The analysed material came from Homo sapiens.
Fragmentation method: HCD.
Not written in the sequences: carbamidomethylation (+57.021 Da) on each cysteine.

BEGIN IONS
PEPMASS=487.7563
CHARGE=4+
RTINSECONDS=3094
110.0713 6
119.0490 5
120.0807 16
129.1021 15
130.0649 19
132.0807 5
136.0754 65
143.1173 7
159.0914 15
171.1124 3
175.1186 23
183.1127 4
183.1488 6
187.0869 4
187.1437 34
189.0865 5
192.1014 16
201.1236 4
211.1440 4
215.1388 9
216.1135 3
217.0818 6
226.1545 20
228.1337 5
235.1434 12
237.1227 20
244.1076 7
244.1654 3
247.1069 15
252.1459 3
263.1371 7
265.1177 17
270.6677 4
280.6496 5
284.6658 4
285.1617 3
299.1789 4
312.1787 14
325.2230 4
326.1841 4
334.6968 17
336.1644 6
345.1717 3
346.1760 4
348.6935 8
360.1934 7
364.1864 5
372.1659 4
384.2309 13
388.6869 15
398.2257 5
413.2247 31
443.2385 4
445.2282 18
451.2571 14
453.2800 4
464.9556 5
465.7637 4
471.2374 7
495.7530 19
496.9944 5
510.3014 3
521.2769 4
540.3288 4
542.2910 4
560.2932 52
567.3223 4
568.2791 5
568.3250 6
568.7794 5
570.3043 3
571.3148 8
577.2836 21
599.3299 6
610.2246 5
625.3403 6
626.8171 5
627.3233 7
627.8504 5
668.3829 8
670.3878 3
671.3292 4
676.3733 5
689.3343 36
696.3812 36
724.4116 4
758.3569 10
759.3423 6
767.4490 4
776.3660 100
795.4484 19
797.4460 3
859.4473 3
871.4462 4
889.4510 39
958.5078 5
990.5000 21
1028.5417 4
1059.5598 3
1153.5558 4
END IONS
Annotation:
- 175.1186: y1
- 312.1787: y2
- 413.2247: y3
- 560.2932: y4
- 280.6496: y4^2
- 689.3343: y5
- 345.1717: y5^2
- 776.3660: y6
- 388.6869: y6^2
- 889.4510: y7
- 445.2282: y7^2
- 990.5000: y8
- 495.7530: y8^2
- 1153.5558: y9
- 577.2836: y9^2
- 626.8171: y10^2
- 226.1545: b2
- 325.2230: b3
- 568.3250: b5
- 284.6658: b5^2
- 625.3403: b6
- 696.3812: b7
- 348.6935: b7^2
- 795.4484: b8
- 398.2257: b8^2
- 958.5078: b9
- 1059.5598: b10
- 671.3292: y5-H2O
- 336.1644: y5-H2O^2
- 758.3569: y6-H2O
- 759.3423: y6-NH3
- 871.4462: y7-H2O
- 568.2791: y9-H2O^2
- 183.1127: b4-NH3^2
- 521.2769: b10-H2O^2
- 540.3288: a5
- 668.3829: a7
- 767.4490: a8
- 143.1173: internal AV-CO
- 171.1124: internal AV
- 187.1437: internal TL-CO
- 189.0865: internal SE-CO
- 201.1236: internal LS
- 215.1388: internal TL
- 216.1135: internal GW-CO
- 217.0818: internal SE
- 228.1337: internal GAV
- 235.1434: internal VY-CO
- 237.1227: internal YT-CO
- 244.1076: internal GW
- 247.1069: internal YT-H2O
- 263.1371: internal VY
- 265.1177: internal YT
- 346.1760: internal VYT-H2O
- 364.1864: internal VYT
- 372.1659: internal GWGA
- 110.0713: imm. H
- 120.0807: imm. F
- 136.0754: imm. Y
- 159.0914: imm. W
- 568.7794: y9-H2O^2 13C
Peptide call: PKVGWGAVYTLSEFTHR
Probability: 99%
Mods: none | Precursor mass error: -2.1 ppm | Intensity explained: 78% | Bonds covered: 14 of 16 | From protein: Protein N-terminal glutamine amidohydrolase (NTAQ1, Q96HA8) | Taxon: Homo sapiens | Observed mass: 1946.996 Da | Order not fixed by the main ion series: P1-K2, G4-W5